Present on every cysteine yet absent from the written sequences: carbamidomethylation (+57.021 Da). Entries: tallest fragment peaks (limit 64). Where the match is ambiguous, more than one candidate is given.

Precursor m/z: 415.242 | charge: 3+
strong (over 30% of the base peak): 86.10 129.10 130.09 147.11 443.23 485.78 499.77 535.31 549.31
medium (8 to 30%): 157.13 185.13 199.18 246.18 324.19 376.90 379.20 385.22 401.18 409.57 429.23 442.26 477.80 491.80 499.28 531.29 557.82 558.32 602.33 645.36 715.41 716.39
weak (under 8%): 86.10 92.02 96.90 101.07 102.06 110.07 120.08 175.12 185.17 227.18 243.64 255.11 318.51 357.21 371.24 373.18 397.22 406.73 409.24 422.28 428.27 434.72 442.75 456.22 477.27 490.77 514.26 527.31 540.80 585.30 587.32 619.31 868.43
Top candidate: DREISRQIVK (confidence 0.99)
Mods: none; Elemental formula: C52H94N18O17; Calculated monoisotopic mass: 1242.7044 Da; Share of listed intensity explained: 58%; Neutral mass: 1242.704 Da
Fragment ions: 86.10 -> L/I immonium; 101.07 -> Q immonium; 102.06 -> E immonium; 129.10 -> y1-H2O+; 130.09 -> y1-NH3+; 147.11 -> y1+; 246.18 -> y2+; 255.11 -> b2-NH3+; 373.18 -> a3+; 376.90 -> y9+++; 379.20 -> b6++; 401.18 -> b3+; 409.24 -> parent-H2O+++; 409.57 -> parent-NH3+++; 422.28 -> y7++; 434.72 -> b7-NH3++; 443.23 -> b7++; 490.77 -> b8-H2O++; 499.77 -> b8++; 514.26 -> b4+; 540.80 -> b9-NH3++; 549.31 -> b9++; 868.43 -> b7-NH3+

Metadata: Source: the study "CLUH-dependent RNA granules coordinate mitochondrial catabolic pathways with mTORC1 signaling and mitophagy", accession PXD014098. Sampled organism(s): Mus musculus. The protease used was trypsin. The instrument was Q Exactive, and the fragmentation method was HCD.